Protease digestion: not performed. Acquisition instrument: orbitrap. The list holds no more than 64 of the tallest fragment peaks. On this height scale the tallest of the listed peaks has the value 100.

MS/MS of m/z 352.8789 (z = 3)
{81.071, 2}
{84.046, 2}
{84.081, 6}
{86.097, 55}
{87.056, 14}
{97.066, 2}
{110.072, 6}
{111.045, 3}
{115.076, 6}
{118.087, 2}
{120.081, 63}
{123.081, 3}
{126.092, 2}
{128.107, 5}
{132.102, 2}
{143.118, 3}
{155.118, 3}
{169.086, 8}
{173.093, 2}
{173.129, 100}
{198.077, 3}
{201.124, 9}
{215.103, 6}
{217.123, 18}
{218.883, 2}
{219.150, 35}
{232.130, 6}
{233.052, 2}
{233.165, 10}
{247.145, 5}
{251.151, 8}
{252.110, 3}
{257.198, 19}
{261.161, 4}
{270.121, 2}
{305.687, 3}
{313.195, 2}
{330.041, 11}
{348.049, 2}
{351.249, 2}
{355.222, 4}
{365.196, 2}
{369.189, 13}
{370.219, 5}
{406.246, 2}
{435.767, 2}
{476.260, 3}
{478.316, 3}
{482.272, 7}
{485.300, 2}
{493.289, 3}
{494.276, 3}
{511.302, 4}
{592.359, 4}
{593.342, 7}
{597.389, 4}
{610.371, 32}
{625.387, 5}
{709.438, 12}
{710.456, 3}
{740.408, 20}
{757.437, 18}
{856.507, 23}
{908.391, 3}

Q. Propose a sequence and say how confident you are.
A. {"SLFVKLHNV": "99%"}

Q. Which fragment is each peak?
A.
| m/z | ion |
|---|---|
| 84.081 | immonium K-NH3 |
| 86.097 | immonium L/I |
| 87.056 | immonium N |
| 110.072 | immonium H |
| 118.087 | y1 |
| 120.081 | immonium F |
| 173.129 | a2 |
| 201.124 | b2 |
| 215.103 | y2-NH3 |
| 219.150 | int(FV-CO) |
| 232.130 | y2 |
| 233.165 | int(LF-CO) |
| 247.145 | int(FV) |
| 251.151 | int(LH) |
| 252.110 | int(HN) |
| 261.161 | int(LF) |
| 305.687 | y5++ |
| 355.222 | y6++ |
| 365.196 | int(LHN) |
| 369.189 | y3 |
| 478.316 | int(VKLH) |
| 482.272 | y4 |
| 485.300 | y8++ |
| 493.289 | int(KLHN) |
| 593.342 | y5-NH3 |
| 610.371 | y5 |
| 709.438 | y6 |
| 856.507 | y7 |